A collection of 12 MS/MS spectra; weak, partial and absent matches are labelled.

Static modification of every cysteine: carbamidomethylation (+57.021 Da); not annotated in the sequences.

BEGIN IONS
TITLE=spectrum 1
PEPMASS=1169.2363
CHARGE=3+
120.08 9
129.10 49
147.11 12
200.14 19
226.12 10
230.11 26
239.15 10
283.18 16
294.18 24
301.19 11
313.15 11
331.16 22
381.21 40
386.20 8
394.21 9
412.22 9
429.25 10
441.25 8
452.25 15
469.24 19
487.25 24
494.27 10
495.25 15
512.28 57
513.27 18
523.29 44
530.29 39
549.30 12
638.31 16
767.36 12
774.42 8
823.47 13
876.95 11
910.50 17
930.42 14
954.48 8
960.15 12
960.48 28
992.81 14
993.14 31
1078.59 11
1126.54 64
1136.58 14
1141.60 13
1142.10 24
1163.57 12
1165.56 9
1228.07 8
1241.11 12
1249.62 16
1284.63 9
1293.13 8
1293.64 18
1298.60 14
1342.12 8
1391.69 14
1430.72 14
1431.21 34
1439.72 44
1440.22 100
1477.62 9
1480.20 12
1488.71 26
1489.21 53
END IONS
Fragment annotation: {"120.08": "immonium F", "129.10": "y1-H2O", "147.11": "y1", "200.14": "b2", "226.12": "internal PQ", "230.11": "internal TQ", "283.18": "b3-H2O", "294.18": "y2", "301.19": "b3", "313.15": "internal TQT-H2O", "331.16": "internal TQT", "381.21": "y3", "394.21": "internal PAPQ", "412.22": "b4-NH3", "429.25": "b4", "452.25": "y4", "512.28": "b5-H2O", "513.27": "b5-NH3", "523.29": "y5", "530.29": "b5", "549.30": "internal PPVSPA", "638.31": "y6", "767.36": "y7", "823.47": "b8", "910.50": "b9", "930.42": "y8", "1078.59": "b11", "1126.54": "y10", "1136.58": "precursor-H3PO4³⁺", "1141.60": "b22-H3PO4²⁺", "1142.10": "b22-H3PO4²⁺ isotope", "1163.57": "precursor-NH3³⁺", "1165.56": "y21-H3PO4²⁺", "1249.62": "y23-H3PO4²⁺", "1293.13": "y24-H3PO4²⁺", "1293.64": "y24-H3PO4²⁺ isotope", "1298.60": "y23²⁺", "1342.12": "y24²⁺", "1439.72": "y27-H3PO4²⁺", "1440.22": "y27-H3PO4²⁺ isotope", "1477.62": "y13", "1480.20": "y27-NH3²⁺", "1488.71": "y27²⁺", "1489.21": "y27²⁺ isotope"}
Possible peptides: {"AKTQTPPVSPAPQPTEERLPSS(ph)PVYEDAASFK": "85%", "AKTQTPPVSPAPQPTEERLPS(ph)SPVYEDAASFK": "10%"}
The site of the modification is ambiguous.
Precursor mass error: +1.6 ppm; Explained intensity: 77%; Observed mass: 3504.687 Da

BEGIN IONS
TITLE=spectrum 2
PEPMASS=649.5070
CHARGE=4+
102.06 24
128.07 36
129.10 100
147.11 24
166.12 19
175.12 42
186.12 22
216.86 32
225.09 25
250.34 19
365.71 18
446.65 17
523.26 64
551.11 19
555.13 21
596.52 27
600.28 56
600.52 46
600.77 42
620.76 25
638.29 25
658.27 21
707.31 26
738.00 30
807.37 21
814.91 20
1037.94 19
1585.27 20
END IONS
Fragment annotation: none
Possible peptides: unassigned
Observed mass: 2593.999 Da

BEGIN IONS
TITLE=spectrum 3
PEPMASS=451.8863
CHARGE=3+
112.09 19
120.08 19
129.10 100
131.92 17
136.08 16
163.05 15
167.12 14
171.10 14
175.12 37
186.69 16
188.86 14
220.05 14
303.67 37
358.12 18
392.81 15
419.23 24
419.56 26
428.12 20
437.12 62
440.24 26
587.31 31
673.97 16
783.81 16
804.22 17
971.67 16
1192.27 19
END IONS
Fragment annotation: none
Possible peptides: none found
Observed mass: 1352.637 Da

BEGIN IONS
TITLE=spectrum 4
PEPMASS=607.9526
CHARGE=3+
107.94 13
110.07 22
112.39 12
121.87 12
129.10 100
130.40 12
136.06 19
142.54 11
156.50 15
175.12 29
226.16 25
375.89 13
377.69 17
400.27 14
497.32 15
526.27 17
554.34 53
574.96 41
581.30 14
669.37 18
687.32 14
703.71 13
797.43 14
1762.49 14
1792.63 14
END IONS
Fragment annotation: none
Possible peptides: none found
Observed mass: 1820.836 Da

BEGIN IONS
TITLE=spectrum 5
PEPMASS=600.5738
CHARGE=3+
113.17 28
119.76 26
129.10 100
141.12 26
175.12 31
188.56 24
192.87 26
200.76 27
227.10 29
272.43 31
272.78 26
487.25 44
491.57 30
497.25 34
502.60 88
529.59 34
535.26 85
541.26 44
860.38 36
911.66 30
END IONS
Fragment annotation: none
Possible peptides: no reliable match
Observed mass: 1798.700 Da

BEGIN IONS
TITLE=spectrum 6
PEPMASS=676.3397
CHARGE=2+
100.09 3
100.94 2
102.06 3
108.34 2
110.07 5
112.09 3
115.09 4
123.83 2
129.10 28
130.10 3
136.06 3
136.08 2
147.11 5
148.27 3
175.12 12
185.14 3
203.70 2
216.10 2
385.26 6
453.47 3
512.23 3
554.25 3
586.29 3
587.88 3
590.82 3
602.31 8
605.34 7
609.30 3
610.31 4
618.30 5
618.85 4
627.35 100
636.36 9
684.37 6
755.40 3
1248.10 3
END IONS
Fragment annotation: none
Possible peptides: not identified
Observed mass: 1350.665 Da

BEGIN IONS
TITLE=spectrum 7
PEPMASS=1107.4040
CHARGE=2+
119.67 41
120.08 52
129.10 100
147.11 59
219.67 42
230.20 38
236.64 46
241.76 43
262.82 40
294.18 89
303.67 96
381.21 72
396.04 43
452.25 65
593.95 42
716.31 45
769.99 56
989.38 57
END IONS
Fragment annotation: none
Possible peptides: unidentified
Observed mass: 2212.793 Da

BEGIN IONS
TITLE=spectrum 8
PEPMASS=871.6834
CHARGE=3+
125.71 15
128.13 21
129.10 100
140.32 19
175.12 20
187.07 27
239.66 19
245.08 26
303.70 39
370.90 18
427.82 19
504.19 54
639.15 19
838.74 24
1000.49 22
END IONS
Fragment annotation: none
Possible peptides: none found
Observed mass: 2612.028 Da

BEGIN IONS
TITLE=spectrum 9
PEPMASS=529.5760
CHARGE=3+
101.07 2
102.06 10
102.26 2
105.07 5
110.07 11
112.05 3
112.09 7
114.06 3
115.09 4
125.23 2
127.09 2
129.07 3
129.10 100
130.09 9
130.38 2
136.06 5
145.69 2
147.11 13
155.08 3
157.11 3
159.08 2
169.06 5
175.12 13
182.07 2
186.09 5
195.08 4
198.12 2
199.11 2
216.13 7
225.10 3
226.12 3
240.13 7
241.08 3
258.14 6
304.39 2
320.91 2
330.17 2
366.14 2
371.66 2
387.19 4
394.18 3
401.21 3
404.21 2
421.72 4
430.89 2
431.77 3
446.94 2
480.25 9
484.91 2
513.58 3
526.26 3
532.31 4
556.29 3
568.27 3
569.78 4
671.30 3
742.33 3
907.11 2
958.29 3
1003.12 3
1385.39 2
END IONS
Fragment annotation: none
Possible peptides: not identified
Observed mass: 1585.706 Da

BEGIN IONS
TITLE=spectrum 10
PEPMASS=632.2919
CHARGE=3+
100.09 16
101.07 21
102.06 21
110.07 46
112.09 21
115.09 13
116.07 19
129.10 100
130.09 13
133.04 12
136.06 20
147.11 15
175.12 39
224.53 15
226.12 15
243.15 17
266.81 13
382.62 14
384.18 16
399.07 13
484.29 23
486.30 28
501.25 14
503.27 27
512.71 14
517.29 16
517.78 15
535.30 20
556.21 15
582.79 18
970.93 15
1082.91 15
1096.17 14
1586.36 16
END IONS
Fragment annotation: none
Possible peptides: none found
Observed mass: 1893.854 Da

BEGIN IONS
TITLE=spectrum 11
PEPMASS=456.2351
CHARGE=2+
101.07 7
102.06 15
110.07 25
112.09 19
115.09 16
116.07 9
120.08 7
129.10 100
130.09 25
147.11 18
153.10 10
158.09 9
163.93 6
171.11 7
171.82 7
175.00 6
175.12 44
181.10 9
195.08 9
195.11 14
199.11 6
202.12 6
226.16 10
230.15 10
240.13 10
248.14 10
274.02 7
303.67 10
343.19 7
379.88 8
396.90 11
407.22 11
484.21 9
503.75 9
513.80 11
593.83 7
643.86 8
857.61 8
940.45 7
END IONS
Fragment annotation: none
Possible peptides: none found
Observed mass: 910.456 Da

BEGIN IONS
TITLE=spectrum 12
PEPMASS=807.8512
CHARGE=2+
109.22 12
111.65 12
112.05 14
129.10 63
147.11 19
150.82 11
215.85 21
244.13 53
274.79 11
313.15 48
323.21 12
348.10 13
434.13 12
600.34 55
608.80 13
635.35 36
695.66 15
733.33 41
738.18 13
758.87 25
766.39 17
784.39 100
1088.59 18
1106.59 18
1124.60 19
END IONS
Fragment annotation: none
Possible peptides: no confident match
Observed mass: 1613.688 Da

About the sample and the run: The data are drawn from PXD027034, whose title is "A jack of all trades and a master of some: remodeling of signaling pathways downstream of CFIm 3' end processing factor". Derived from Homo sapiens. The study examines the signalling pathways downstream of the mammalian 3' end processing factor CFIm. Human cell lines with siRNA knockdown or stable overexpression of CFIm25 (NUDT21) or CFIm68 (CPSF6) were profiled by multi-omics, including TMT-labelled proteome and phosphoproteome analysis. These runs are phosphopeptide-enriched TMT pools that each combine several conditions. The instrument in this experiment was Q Exactive HF.